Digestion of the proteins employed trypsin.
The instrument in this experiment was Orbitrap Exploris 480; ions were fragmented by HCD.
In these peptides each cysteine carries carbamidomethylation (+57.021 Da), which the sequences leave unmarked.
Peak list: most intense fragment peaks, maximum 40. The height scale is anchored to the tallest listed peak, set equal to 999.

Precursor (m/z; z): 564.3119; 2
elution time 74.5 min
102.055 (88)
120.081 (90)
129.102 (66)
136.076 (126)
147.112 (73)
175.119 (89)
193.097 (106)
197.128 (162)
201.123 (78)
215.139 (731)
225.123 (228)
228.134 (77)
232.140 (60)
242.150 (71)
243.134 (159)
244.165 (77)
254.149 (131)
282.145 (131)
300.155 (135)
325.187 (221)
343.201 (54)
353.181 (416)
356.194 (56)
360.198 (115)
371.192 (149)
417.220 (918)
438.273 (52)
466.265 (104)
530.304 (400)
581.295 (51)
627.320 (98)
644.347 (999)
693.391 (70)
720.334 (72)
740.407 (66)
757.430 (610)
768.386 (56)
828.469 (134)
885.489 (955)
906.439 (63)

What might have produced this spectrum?
ELGALNIGGAGR
Certainty: 0.99

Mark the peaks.
y1 175.119
y2 232.140
y4 360.198
y5 417.220
y6 530.304
y7 644.347
y8 757.430
y9 828.469
y10 885.489
b2 243.134
b3 300.155
b4 371.192
y7-NH3 627.320
y8-NH3 740.407
b2-H2O 225.123
b3-H2O 282.145
b4-H2O 353.181
b5-H2O 466.265
b6-NH3 581.295
b7-H2O 693.391
a1 102.055
a2 215.139
int. LN 228.134
int. LGA 242.150
int. GALN 356.194

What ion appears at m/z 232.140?
The annotation at m/z 232.140 is y2, which stands for the last 2 residues (GR), charge 1+.

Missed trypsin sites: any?
None present.